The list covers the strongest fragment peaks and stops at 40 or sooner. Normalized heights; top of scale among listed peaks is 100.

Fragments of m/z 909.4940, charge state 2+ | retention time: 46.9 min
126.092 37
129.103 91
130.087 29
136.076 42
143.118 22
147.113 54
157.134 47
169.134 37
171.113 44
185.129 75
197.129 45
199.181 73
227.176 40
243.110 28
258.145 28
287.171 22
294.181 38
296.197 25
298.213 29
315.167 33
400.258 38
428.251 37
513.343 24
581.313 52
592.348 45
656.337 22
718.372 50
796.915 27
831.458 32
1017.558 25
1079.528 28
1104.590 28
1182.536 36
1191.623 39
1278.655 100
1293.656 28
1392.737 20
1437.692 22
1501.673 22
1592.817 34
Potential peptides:
- TKPVVTISDEPDILYK, probability 70%
- none of these, probability 30%
Precursor neutral mass: 1816.973 Da
Peak labels:
126.092 37 ?
129.103 91 y1-H2O
130.087 29 y1-NH3
136.076 42 imm(Y)
143.118 22 ?
147.113 54 y1
157.134 47 ?
169.134 37 ?
171.113 44 ?
185.129 75 ?
197.129 45 ?
199.181 73 ?
227.176 40 ?
243.110 28 ?
258.145 28 ?
287.171 22 ?
294.181 38 ?
296.197 25 ?
298.213 29 ?
315.167 33 ?
400.258 38 ?
428.251 37 ?
513.343 24 ?
581.313 52 ?
592.348 45 ?
656.337 22 ?
718.372 50 ?
796.915 27 ?
831.458 32 ?
1017.558 25 ?
1079.528 28 y9
1104.590 28 ?
1182.536 36 ?
1191.623 39 ?
1278.655 100 ?
1293.656 28 y11
1392.737 20 y12
1437.692 22 ?
1501.673 22 ?
1592.817 34 ?

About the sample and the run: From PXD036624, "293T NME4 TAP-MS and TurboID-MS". The sample derives from Homo sapiens. Sample conditions: strain: HEK293T; material: cells; treatment: bait: NME4. The digesting enzyme was trypsin. MS/MS on Q Exactive HF, fragmentation by HCD.